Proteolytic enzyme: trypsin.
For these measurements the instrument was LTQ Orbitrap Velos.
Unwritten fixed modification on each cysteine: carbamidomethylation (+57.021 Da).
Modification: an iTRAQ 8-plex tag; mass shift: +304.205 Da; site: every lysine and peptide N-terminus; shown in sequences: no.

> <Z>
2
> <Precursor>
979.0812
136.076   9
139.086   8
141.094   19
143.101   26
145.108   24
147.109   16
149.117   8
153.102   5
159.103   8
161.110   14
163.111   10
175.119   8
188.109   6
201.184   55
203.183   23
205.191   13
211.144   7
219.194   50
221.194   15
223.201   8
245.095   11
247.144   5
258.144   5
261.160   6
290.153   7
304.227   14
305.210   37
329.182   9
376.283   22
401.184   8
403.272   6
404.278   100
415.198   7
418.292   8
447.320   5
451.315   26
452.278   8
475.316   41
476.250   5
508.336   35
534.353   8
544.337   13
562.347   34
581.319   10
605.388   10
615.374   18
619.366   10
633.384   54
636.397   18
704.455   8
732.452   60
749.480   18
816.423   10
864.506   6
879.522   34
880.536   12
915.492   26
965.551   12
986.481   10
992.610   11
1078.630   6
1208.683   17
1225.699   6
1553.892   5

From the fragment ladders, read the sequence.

A precursor at m/z 979.0812 with charge 2+ means a neutral mass of 1956.148 Da.

y ladder, read from the C-terminal end, beginning with water plus a proton (19.018):
y1 451.315: +432.297 = K(+304.21)
y2 508.336: +57.021 = G
y3 636.397: +128.061 = Q
y4 749.480: +113.083 = L/I
y5 864.506: +115.026 = D
y6 965.551: +101.045 = T
y7 1078.630: +113.079 = L/I
y8 1225.699: +147.069 = F
y? 1553.892: +328.193 = a gap, left open
Interval from the last y ion to the full peptide (MH+): 403.26 = V with the terminal +304.21

From a start of one proton (1.007), the b ions read from the N-terminal end:
b1 404.278: +403.271 = V with the terminal +304.21
b2 475.316: +71.038 = A
b3 562.347: +87.031 = S
b4 633.384: +71.037 = A
b5 732.452: +99.068 = V
b6 879.522: +147.070 = F
b7 992.610: +113.088 = L/I
b9 1208.683: +216.073 = tentatively D + T, or E + S, order unknown

So the match is VASAVFITDLQGK, and its mass works out to 1956.151 Da. The steps do not tell L from I, so the letters chosen there are not shown by the ladders.

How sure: 99%
What each peak is: [(247.14, "internal VF"), (258.14, "internal SAV"), (261.16, "internal FI"), (305.21, "whole tag"), (329.18, "internal ASAV"), (376.28, "a1"), (404.28, "b1"), (447.32, "a2"), (451.32, "y1"), (475.32, "b2"), (508.34, "y2"), (534.35, "a3"), (544.34, "b3-H2O"), (562.35, "b3"), (605.39, "a4"), (615.37, "b4-H2O"), (619.37, "y3-NH3"), (633.38, "b4"), (636.40, "y3"), (704.46, "a5"), (732.45, "b5"), (749.48, "y4"), (864.51, "y5"), (879.52, "b6"), (965.55, "y6"), (992.61, "b7"), (1078.63, "y7"), (1208.68, "b9"), (1225.70, "y8"), (1553.89, "y12")]